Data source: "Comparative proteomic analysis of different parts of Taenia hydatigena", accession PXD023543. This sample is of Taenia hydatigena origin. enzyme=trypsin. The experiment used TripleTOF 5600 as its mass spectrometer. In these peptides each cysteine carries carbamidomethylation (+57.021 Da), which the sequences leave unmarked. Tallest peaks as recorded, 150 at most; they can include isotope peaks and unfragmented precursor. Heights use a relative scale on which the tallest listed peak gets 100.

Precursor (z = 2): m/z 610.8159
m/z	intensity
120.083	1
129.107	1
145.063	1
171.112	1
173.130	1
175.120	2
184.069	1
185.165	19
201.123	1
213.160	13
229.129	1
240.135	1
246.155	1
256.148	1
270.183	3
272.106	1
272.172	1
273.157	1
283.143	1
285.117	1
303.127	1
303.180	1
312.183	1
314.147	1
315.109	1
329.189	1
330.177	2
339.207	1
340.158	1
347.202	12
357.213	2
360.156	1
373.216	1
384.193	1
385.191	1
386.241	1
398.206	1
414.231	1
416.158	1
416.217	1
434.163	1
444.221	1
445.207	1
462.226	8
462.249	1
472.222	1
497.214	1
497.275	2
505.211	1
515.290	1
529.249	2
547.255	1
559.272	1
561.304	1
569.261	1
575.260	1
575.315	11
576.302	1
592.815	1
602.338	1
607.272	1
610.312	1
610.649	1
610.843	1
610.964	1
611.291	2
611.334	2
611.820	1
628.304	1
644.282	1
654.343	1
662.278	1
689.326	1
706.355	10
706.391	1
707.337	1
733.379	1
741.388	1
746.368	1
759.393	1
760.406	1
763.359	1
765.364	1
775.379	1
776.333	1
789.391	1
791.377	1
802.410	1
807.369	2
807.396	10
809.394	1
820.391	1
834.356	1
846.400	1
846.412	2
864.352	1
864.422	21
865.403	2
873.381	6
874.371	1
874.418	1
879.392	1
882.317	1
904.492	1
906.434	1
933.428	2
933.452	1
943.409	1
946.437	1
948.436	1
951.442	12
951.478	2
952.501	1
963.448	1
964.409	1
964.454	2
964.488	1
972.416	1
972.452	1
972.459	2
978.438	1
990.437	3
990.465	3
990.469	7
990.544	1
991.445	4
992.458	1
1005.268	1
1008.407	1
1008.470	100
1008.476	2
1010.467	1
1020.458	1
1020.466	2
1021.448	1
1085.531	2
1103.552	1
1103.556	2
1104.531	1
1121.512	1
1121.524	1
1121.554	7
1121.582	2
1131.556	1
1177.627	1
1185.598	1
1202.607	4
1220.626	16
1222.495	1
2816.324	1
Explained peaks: [(175.120, "y1 +R"), (246.155, "y2 +A"), (347.202, "y3 +T"), (462.226, "y4 +D"), (575.315, "y5 +L"), (706.355, "y6 +M"), (807.396, "y7 +T"), (864.422, "y8 +G"), (951.442, "y9 +S"), (1008.476, "y10 +G"), (1121.554, "y11 +L"), (213.160, "b2 +VL"), (270.183, "b3 +G"), (357.213, "b4 +S"), (414.231, "b5 +G"), (515.290, "b6 +T"), (759.393, "b8 +ML"), (874.418, "b9 +D"), (229.129, "y2-NH3"), (329.189, "y3-H2O"), (330.177, "y3-NH3"), (444.221, "y4-H2O"), (445.207, "y4-NH3"), (689.326, "y6-NH3"), (789.391, "y7-H2O"), (846.412, "y8-H2O"), (933.452, "y9-H2O"), (990.469, "y10-H2O"), (991.445, "y10-NH3"), (1103.556, "y11-H2O"), (1104.531, "y11-NH3"), (339.207, "b4-H2O"), (497.275, "b6-H2O"), (628.304, "b7-H2O"), (741.388, "b8-H2O"), (185.165, "a2"), (386.241, "a5"), (1220.626, "p"), (171.112, "int LG"), (303.127, "int GSGT"), (360.156, "int MLD")]
Best candidate: VLGSGTMLDTAR - 99%
Mods: none | Formula: C50H89N15O18S | Precursor error: -4.8 ppm | Share of listed intensity explained: 47% | Cleavages seen: 11 of 11 | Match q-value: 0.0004 | Neutral mass: 1219.617 Da | Residues the ladder does not order: none
Another precursor seems to contribute: SLFPCQDTPR/2 at m/z 610.79, with b2 201.123, y2 272.172, y3 373.216, y6 776.333, y7 873.381, y8 1020.458